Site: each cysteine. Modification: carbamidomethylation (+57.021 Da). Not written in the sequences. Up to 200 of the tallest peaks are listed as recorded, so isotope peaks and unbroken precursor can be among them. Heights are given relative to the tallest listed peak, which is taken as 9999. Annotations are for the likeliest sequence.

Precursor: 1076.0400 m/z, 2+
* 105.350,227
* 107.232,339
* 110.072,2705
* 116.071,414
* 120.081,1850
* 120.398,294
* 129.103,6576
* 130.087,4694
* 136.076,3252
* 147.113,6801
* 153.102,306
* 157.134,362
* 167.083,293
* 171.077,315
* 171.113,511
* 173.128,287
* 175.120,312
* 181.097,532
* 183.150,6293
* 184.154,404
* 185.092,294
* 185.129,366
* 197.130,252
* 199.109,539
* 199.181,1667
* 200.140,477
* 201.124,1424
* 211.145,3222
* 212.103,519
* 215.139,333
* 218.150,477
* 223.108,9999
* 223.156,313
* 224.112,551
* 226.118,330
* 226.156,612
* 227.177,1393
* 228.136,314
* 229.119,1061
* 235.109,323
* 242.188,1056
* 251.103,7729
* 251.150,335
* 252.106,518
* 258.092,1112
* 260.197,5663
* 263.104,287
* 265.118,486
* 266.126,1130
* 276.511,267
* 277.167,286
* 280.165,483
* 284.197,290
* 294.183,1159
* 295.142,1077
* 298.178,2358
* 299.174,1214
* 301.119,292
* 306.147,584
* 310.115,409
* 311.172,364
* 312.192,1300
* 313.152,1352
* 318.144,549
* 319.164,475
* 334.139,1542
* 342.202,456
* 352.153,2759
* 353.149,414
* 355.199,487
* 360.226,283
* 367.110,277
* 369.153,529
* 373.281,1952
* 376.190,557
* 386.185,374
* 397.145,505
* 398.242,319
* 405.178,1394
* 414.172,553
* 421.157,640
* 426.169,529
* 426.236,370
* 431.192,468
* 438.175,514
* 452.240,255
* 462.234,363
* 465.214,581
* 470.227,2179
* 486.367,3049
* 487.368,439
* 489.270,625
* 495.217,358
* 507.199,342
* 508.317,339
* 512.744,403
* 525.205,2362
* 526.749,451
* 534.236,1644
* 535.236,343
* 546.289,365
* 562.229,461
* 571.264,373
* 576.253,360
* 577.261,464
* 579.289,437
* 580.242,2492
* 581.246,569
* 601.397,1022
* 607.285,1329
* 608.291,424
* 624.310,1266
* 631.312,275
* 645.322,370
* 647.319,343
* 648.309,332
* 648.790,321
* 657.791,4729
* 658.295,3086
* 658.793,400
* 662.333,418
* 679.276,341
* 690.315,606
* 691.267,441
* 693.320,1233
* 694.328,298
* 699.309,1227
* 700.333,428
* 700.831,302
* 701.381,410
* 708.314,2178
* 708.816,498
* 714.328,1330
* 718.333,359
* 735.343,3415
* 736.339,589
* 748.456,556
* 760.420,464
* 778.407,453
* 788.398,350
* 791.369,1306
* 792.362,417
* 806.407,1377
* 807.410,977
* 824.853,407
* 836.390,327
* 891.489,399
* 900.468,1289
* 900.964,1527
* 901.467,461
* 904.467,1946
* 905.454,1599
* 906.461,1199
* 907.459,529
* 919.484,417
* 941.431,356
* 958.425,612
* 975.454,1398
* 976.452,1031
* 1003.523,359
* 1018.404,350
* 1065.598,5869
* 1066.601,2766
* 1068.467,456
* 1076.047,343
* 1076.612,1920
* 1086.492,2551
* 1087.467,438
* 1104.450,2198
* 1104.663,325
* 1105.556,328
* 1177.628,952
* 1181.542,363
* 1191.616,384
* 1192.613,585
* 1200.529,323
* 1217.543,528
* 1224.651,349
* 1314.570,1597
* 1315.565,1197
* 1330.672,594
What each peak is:
110.072,imm(H)
120.081,imm(F)
129.103,y1-H2O
130.087,y1-NH3
136.076,imm(Y)
147.113,y1
171.113,TP-CO internal
173.128,IS-CO internal
181.097,TP-H2O internal
183.150,PI-CO internal
184.154,PI-CO internal 13C
199.109,TP internal
199.181,LL-CO internal
201.124,IS internal
211.145,PI internal
223.108,a2
224.112,a2 13C
226.118,QP internal
227.177,LL internal
229.119,DL internal
235.109,FD-CO internal
242.188,y2-H2O
251.103,b2
252.106,b2 13C
260.197,y2
263.104,FD internal
265.118,YT internal
266.126,HQ internal
280.165,PIS-H2O internal
294.183,TPI-H2O internal
298.178,PIS internal
310.115,GDH internal
312.192,TPI internal
318.144,PGY internal
334.139,b3-H2O
342.202,DLL internal
352.153,b3
355.199,PISG internal
373.281,y3
376.190,FDL internal
397.145,SGDH internal
426.169,YFD internal
431.192,b4-H2O
438.175,GDHQ internal
465.214,PGYF internal
470.227,PISGD internal
486.367,y4
487.368,y4 13C
489.270,FDLL internal
580.242,PGYFD internal
581.246,PGYFD internal 13C
601.397,y5
607.285,PISGDH internal
608.291,PISGDH internal 13C
631.312,b6-H2O
693.320,b13-H2O^2+
748.456,y6
824.853,b15-NH3^2+
900.468,y16^2+
900.964,y16^2+ 13C
901.467,y16^2+ 13C2
958.425,b9
1065.598,y9
1066.601,y9 13C
1068.467,b10-H2O
1076.047,precursor^2+
1086.492,b10
Top hit: SYTPISGDHQPGYFDLLIK (0.99)
Chemical formula: C100H147N23O30
Theoretical neutral mass: 2150.0684 Da
Bond coverage: 10 of 18
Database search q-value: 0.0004
Source protein: NADH-cytochrome b5 reductase 1 (cbr1, Q7RXL1)
Protein positions: 119-137
Protein's organism: Neurospora crassa
Measured neutral mass: 2150.065 Da

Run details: Source organism: Neurospora crassa. Sample details: strain: FGSC 2489; genotype: wild type; medium: Vogel's salts, pre-grown on 2% sucrose; treatment: cellobiose; dose: 0.5%; time: 2 minute. Digest: trypsin. The peptides were measured on Q Exactive.